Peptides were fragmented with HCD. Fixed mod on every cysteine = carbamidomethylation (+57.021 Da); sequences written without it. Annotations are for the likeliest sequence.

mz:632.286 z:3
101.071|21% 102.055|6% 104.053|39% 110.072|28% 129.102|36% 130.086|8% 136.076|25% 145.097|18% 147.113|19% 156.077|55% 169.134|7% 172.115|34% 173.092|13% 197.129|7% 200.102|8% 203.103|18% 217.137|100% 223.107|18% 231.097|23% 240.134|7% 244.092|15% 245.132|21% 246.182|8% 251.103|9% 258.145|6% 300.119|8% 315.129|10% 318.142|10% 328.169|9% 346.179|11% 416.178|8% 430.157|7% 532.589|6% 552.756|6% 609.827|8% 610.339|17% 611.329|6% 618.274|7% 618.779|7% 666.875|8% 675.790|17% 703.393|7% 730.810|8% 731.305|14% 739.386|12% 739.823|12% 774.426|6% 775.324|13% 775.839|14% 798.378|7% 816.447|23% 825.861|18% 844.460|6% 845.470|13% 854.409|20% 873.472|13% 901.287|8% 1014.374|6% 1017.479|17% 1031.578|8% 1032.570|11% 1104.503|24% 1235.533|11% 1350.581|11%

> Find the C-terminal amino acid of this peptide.
Histidine, i.e. H.

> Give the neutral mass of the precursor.
Result 1893.836 Da; calc: (m/z − 1.00728) × 3.

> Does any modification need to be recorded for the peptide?
None.

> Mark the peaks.
156.08 y1 +H | 610.34 y5 | 739.39 y6 +E | 854.41 y7 +D | 1017.48 y8 +Y | 1104.50 y9 +S | 552.76 y9++ | 1235.53 y10 +M | 618.27 y10++ | 1350.58 y11 +D | 675.79 y11++ | 739.82 y12++ +Q | 825.86 y14++ +TA | 245.13 b2 +ML | 346.18 b3 +T | 730.81 y12-H2O++ | 731.31 y12-NH3++ | 328.17 b3-H2O | 217.14 a2 | 145.10 int. TA-CO | 173.09 int. TA | 200.10 int. AQ | 223.11 int. SY-CO | 244.09 int. QD | 251.10 int. SY | 315.13 int. AQD | 416.18 int. TAQD | 101.07 Imm-Q | 102.06 Imm-E | 104.05 Imm-M | 110.07 Imm-H | 136.08 Imm-Y | 618.78 y10++ isotope

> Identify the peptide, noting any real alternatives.
MLTAQDMSYDEARNLH, 99%

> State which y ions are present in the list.
y1, y5, y6, y7, y8, y9, y10, y11, y12 and y14.

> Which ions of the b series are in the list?
b2 and b3.